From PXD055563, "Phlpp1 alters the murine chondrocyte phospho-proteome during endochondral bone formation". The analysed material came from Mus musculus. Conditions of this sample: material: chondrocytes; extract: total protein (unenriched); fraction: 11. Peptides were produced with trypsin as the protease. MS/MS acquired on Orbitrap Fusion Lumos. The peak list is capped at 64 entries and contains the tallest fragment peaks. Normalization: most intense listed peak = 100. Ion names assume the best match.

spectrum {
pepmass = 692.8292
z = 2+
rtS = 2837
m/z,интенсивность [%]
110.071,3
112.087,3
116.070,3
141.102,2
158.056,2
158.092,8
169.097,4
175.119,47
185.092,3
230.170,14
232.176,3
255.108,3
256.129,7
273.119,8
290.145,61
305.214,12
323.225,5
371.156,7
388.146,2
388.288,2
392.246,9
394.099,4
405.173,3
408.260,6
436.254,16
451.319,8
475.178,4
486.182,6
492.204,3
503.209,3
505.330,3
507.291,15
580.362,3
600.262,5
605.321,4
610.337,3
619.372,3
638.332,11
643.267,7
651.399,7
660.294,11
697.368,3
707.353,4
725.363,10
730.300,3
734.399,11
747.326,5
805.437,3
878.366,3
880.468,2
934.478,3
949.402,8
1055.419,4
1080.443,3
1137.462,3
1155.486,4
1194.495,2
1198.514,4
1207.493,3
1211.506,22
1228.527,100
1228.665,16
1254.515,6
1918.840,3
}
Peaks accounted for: 175.119 y1, 290.145 y2, 405.173 y3, 492.204 y4, 660.294 y6, 747.326 y7, 878.366 y8, 949.402 y9, 436.254 b1, 507.291 b2, 638.332 b3, 725.363 b4, 158.092 y1-NH3, 273.119 y2-NH3, 388.146 y3-NH3, 475.178 y4-NH3, 643.267 y6-NH3, 730.300 y7-NH3, 707.353 b4-H2O, 408.260 a1, 610.337 a3, 697.368 a4, 141.102 int PA-CO, 169.097 int PA, 185.092 int SP, 256.129 int SPA, 371.156 int PASD, 486.182 int PASDD, 112.087 immonium R-NH3, 305.214 tag ion
Ranked matches:
#1 [TMTpro]-MAMSPASDDR, 99%
PTMs: a TMTpro tag on the N-terminus
Calculated monoisotopic mass: 1383.6447 Da
Precursor mass error: -0.6 ppm
Backbone bonds with an ion: 8 of 9
From protein: Glypican-1 (Gpc1, Q9QZF2)
Protein's organism: Mus musculus
Measured neutral mass: 1383.644 Da